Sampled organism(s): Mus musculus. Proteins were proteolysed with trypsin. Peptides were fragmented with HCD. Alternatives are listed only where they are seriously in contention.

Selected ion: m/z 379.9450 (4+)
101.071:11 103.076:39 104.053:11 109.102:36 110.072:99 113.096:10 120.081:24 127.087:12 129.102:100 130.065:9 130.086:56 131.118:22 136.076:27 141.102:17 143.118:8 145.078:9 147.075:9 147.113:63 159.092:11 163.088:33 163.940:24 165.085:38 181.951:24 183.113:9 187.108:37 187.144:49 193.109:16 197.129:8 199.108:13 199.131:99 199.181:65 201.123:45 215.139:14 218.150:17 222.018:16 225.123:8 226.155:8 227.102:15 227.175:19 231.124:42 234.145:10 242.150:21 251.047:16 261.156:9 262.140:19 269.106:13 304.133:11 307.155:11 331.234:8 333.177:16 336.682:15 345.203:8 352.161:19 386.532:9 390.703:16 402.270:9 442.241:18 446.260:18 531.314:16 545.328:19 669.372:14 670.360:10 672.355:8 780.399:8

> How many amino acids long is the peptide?
It contains 13 residues.

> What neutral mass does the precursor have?
1515.751 Da, from (m/z − 1.00728) × 4.

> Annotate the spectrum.
104.053 Imm-M, 110.072 Imm-H, 129.102 y1-H2O, 130.086 y1-NH3, 147.113 y1, 187.108 a2, 262.140 y2, 333.177 y3, 336.682 y6(2+), 352.161 b3, 446.260 y4, 672.355 y6

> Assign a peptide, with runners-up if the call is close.
DVHMPKHPELADK
Match probability: 99%

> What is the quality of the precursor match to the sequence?
Expected m/z 379.9449; deviation +0.3 ppm.